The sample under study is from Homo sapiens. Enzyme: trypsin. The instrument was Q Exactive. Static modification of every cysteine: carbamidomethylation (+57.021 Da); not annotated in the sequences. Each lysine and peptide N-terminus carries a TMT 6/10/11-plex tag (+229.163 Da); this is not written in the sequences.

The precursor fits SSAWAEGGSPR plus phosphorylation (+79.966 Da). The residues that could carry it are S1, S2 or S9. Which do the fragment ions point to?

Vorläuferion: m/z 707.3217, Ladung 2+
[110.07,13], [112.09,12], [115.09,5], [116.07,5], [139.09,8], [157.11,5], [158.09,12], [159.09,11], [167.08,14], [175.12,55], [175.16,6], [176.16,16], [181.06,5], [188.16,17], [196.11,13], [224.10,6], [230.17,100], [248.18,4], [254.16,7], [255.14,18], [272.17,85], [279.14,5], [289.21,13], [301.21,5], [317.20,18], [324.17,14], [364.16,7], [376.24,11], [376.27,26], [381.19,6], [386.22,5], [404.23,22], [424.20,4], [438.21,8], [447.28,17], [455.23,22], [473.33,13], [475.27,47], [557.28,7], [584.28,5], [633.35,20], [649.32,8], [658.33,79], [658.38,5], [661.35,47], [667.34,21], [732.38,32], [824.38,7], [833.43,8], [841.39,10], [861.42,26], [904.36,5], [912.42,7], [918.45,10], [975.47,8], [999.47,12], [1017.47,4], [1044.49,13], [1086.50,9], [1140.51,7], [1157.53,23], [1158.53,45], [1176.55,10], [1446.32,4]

With the modification at S9, the peptide reads SSAWAEGGS(ph)PR. The ion evidence from b3 at 475.27, b4 at 661.35 and b5 at 732.38 matches a modified S9 and not a modification on S2. The ions b3 at 475.27, b4 at 661.35 and b5 at 732.38 fit S9 and not S1.

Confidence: confident
Assigned peaks: y1 at 175.12; y2 at 272.17; b1 at 317.20; b2 at 404.23; b3 at 475.27; b4 at 661.35; b5 at 732.38; b6 at 861.42; b7 at 918.45; b8 at 975.47; y1-18 at 157.11; y1-17 at 158.09; y2-18 at 254.16; y2-17 at 255.14; y5-98 at 455.23; y6-98 at 584.28; y8-98 at 841.39; y9-98 at 912.42; y10-98 at 999.47; b2-18 at 386.22; b9-98 at 1044.49; a1 at 289.21; a2 at 376.24; a3 at 447.28; a4 at 633.35; a6 at 833.43; parent-98(2+) at 658.33; imm(R-17) at 112.09; imm(W) at 159.09; intact tag at 230.17